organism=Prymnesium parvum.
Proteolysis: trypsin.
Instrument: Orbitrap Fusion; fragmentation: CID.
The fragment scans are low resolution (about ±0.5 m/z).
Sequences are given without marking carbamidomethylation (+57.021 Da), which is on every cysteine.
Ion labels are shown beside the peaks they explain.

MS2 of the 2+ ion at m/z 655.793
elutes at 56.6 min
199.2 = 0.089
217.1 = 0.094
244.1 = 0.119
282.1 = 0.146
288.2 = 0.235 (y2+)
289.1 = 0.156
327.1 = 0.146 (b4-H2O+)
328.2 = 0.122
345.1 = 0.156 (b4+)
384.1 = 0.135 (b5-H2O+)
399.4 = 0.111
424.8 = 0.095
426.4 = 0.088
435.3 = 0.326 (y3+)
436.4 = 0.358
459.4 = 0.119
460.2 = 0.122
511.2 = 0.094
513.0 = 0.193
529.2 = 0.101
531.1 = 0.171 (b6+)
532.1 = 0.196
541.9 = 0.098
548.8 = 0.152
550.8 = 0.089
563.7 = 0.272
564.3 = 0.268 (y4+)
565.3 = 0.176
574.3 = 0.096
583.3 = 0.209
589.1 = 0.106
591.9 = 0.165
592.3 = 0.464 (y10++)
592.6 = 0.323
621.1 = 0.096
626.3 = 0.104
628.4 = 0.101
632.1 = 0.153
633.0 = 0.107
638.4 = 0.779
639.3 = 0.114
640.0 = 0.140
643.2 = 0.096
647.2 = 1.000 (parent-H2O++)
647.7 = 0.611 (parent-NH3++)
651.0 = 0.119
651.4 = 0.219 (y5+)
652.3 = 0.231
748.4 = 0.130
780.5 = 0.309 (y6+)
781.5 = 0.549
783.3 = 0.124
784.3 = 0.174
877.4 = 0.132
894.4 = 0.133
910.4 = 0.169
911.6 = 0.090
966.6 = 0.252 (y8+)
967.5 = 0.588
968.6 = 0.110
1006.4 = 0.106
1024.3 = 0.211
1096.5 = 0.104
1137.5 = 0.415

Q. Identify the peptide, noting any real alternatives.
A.
1. GASEGEESEFLR, probability 99%

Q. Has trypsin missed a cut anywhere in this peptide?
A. There are none.

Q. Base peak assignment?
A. mz=647.2; ion=parent-H2O++; description=the whole peptide after loss of water